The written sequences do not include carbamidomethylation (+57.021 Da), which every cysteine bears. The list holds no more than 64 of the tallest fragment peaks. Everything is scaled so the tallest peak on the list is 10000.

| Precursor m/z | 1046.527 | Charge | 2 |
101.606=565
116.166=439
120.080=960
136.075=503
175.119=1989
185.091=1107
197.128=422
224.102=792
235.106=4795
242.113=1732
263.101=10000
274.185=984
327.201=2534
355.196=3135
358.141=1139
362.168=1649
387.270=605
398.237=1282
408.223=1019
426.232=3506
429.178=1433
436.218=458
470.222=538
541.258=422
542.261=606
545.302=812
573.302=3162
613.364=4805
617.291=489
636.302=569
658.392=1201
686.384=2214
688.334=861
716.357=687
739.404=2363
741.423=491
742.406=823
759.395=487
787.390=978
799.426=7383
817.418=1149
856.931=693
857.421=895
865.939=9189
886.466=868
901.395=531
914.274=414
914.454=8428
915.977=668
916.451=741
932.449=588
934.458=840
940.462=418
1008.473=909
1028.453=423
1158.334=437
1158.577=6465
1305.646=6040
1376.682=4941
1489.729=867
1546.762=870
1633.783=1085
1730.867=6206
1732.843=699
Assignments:
* 175.12 = y1+
* 274.19 = y2+
* 387.27 = y3+
* 613.36 = y5+
* 742.41 = y6+
* 799.43 = y7+
* 914.45 = y8+
* 1158.58 = y10+
* 1305.65 = y11+
* 1376.68 = y12+
* 817.42 = y15++
* 1730.87 = y16+
* 865.94 = y16++
* 263.10 = b2+
* 362.17 = b3+
* 716.36 = b7+
* 787.39 = b8+
* 934.46 = b9+
* 856.93 = y16-H2O++
* 857.42 = y16-NH3++
* 916.45 = b9-H2O+
* 235.11 = a2+
* 759.40 = a8+
* 185.09 = int. PS
* 197.13 = int. VP
* 224.10 = int. PSG-H2O
* 242.11 = int. PSG
* 355.20 = int. PSGL
* 426.23 = int. PSGLA
* 573.30 = int. PSGLAF
* 120.08 = imm(F)
Likeliest peptide: DFVPSGLAFLMN(+0.98)GEPEIVR
Estimated probability: 0.99
Molecular formula: C95H146N22O29S
Explained intensity: 77%
Bonds covered: 13 of 18
Protein: Alkaline/neutral invertase (AXG93_2528s2080, A0A176WNW2)
Observed mass: 2091.039 Da
Order not shown by the fragments: D1-F2, S5-L7, L10-M11, P15-E16

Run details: Sample source (organism): Marchantia polymorpha. Sample conditions: run type: fraction series; material: thallus with rhizoids; pooled conditions: Tak-1, Tak-2, Mpfer-1, Mpmri-1; extract: strong cation exchange fractionation; fraction: SCX fraction 6. Proteins were cut into peptides with trypsin. Spectra were recorded on Q Exactive Plus using HCD fragmentation.